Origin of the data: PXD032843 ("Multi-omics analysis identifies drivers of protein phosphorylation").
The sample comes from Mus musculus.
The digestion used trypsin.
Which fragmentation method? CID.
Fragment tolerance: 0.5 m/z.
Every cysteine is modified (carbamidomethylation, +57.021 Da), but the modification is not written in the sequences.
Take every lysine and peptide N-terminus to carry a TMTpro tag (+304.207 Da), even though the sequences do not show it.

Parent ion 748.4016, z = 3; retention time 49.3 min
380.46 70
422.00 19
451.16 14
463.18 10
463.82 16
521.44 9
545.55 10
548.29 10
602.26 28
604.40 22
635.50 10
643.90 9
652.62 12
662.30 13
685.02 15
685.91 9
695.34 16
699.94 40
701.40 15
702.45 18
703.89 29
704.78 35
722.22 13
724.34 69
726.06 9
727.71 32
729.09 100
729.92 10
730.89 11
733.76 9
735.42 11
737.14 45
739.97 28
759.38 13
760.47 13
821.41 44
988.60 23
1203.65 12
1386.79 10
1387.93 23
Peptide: AAVGVTGNDITT(+79.97)PPNK
Reliability: fairly high
Close rivals: AAVGVTGNDIT(+79.97)TPPNK, very low
The doubt is over which residue is modified.
Modified residues: phosphorylation on T12
Chemical formula: C82[13C]14H162N21[15N]4O33P
Intensity explained: 31%
Bonds covered: 9 of 15
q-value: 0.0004
Source protein: Microtubule-associated protein 4 (Map4, P27546)
Location: 647-662
Species: Mus musculus
Measured neutral mass: 2242.183 Da
Order not fixed by the main ion series: A1-G4, T6-N8, P14-N15
Peak identities for the leading candidate: 380.46 y4^2, 451.16 y1, 521.44 y6^2, 545.55 b9^2, 548.29 y2-NH3, 602.26 b10^2, 635.50 y8^2, 652.62 b11^2, 662.30 y3, 702.45 b5, 722.22 y11-H3PO4^2, 733.76 b12-H2O^2, 759.38 y4, 821.41 y12^2, 1386.79 b12-H3PO4